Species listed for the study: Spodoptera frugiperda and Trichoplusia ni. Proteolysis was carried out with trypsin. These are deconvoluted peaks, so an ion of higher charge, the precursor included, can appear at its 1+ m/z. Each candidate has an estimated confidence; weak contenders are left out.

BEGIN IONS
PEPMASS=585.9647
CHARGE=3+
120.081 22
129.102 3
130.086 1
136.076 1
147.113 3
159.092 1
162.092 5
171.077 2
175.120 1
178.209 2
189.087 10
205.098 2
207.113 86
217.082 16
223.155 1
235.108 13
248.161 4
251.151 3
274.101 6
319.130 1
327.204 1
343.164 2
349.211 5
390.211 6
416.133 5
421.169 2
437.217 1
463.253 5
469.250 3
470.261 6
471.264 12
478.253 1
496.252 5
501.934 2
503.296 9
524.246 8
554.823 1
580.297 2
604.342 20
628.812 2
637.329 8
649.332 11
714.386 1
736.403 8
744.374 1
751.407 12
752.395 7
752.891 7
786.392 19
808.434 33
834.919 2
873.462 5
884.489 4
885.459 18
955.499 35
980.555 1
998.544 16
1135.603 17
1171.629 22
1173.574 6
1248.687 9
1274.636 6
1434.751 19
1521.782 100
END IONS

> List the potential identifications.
{"SFSGELHLVHWNTTK": "99%"}

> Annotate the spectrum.
147.11 [y1]; 248.16 [y2]; 349.21 [y3]; 463.25 [y4]; 649.33 [y5]; 786.39 [y6]; 885.46 [y7]; 998.54 [y8]; 1135.60 [y9]; 1248.69 [y10]; 1434.75 [y12]; 1521.78 [y13]; 235.11 [b2]; 129.10 [y1-H2O]; 130.09 [y1-NH3]; 752.40 [y13-H2O^2]; 207.11 [a2]; 223.16 [int. LH-CO]; 251.15 [int. LH]; 437.22 [int. GELH]; 120.08 [F immonium]; 159.09 [W immonium]; 752.89 [y13-H2O^2+i]

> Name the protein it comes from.
Carbonic anhydrase (LOC118270569, A0A9R0DWT6, Spodoptera frugiperda), residues 113 to 127 (not unique: other genes encoding it, 2).

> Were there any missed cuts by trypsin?
Zero.